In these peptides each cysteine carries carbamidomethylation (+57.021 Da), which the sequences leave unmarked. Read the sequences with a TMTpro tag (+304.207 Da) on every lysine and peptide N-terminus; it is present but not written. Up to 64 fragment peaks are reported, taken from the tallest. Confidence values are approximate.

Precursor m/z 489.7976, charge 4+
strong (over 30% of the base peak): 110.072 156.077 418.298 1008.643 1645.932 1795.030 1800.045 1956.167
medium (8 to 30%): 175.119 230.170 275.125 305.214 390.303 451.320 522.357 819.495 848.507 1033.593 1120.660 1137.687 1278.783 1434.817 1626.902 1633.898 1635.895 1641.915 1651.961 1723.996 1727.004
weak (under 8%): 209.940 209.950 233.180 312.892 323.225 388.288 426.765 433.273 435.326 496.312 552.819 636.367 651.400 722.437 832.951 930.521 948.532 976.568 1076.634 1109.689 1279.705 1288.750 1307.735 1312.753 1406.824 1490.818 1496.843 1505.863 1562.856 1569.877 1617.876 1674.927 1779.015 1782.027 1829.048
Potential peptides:
1) RKDEPAEAK: almost certain, 99%
Elemental formula: C67[13C]21H149N17[15N]6O25; Calculated monoisotopic mass: 1955.1622 Da; Mass error: -0.4 ppm; Intensity explained: 33%; Cleavages seen: 6 of 8; Protein match: Histone deacetylase 1-like (LOC103063231, A0A9F2RET8); Order not shown by the fragments: R1-D3
Explained peaks: 1956.167 = parent, 1008.643 = b3, 451.320 = y1, 1434.817 = b7, 522.357 = y2, 1120.660 = b4-NH3, 305.214 = tag ion, 1137.687 = b4, 819.495 = y5, 651.400 = y3, 1109.689 = a4, 948.532 = y6, 496.312 = b3-NH3^2, 1406.824 = a7, 1288.750 = b6-NH3, 722.437 = y4, 1505.863 = b8, 930.521 = y6-H2O

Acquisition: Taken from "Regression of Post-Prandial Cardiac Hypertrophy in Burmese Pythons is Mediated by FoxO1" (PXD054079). Sample organism: Python bivittatus. Sample conditions: material: heart ventricle tissue; mixed: pooled feeding timepoints (TMT multiplex). Digestion protease: trypsin. Instrument | Q Exactive HF-X. Fragments with a clear isotope pattern were recalculated as singly charged ions.